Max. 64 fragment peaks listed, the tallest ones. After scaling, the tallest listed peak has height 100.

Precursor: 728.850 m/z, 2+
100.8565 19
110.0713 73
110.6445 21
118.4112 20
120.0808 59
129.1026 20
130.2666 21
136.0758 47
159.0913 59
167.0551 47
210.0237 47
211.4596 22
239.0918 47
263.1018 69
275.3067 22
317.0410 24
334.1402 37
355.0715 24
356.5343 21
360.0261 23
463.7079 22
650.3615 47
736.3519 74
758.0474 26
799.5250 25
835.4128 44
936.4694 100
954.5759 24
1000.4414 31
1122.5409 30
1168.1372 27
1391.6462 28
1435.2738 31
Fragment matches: {"736.3519": "y7", "835.4128": "y8", "936.4694": "y9", "1122.5409": "y10", "263.1018": "b2", "334.1402": "b3", "120.0808": "Imm-F", "159.0913": "Imm-W"}
Assignment: DFAWTVSQSTSAR as its M+1 isotope 0.90
Molecular formula: C63H94N18O22; Calculated mass: 1454.6790 Da; Bond coverage: 5 of 12

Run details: The sample was prepared from Flavobacterium johnsoniae. Conditions of this sample: strain: CJ1827 (streptomycin-resistant derivative of ATCC 17061); material: cell lysate; medium: Casitone Yeast Extract (CYE); extract: anti-GFP co-immunoprecipitation after DSSO cross-linking. Protease for the digest: trypsin. Spectra from Q Exactive Plus. Processing: isotope clusters collapsed and converted to charge 1; other peaks left as measured.